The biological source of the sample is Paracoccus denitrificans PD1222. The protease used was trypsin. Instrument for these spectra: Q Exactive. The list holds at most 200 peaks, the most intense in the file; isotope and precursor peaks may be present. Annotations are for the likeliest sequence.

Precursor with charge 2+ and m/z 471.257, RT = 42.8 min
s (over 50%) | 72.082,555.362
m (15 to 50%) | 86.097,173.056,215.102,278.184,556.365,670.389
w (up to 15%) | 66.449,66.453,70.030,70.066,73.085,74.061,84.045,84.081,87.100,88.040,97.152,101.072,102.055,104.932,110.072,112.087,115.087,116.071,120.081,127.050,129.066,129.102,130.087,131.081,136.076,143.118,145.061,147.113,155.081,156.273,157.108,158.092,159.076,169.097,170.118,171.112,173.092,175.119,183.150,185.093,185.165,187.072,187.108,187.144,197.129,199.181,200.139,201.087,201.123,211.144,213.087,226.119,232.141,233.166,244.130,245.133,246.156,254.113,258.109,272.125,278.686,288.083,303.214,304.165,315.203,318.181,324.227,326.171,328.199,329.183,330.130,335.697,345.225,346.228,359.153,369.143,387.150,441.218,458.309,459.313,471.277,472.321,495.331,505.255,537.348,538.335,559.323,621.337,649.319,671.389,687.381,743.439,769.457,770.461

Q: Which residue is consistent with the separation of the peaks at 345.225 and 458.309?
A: The spacing comes out at 113.084. That corresponds to leucine or isoleucine (L/I), residue mass 113.084.

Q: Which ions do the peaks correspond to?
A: 175.119 -> y1 | 232.141 -> y2 | 345.225 -> y3 | 458.309 -> y4 | 555.362 -> y5 | 278.184 -> y5++ | 670.389 -> y6 | 335.697 -> y6++ | 769.457 -> y7 | 173.056 -> b2 | 272.125 -> b3 | 387.150 -> b4 | 157.108 -> y1-H2O | 158.092 -> y1-NH3 | 328.199 -> y3-NH3 | 538.335 -> y5-NH3 | 254.113 -> b3-H2O | 369.143 -> b4-H2O | 145.061 -> a2 | 244.130 -> a3 | 143.118 -> internal-IG-CO | 171.112 -> internal-IG | 183.150 -> internal-PL-CO | 185.093 -> internal-DP-CO | 187.108 -> internal-DV-CO | 211.144 -> internal-PL | 213.087 -> internal-DP | 215.102 -> internal-DV | 324.227 -> internal-PLI | 326.171 -> internal-DPL | 330.130 -> internal-DVD | 70.066 -> immonium P | 72.082 -> immonium V | 86.097 -> immonium L/I | 88.040 -> immonium D | 112.087 -> immonium R-NH3 | 73.085 -> immonium V isotope | 87.100 -> immonium L/I isotope | 245.133 -> a3 isotope | 278.686 -> y5++ isotope | 346.228 -> y3 isotope | 459.313 -> y4 isotope | 556.365 -> y5 isotope | 671.389 -> y6 isotope | 770.461 -> y7 isotope

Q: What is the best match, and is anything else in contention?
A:
1) GDVDPLIGR (confidence 99%)

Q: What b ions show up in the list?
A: b2, b3 and b4.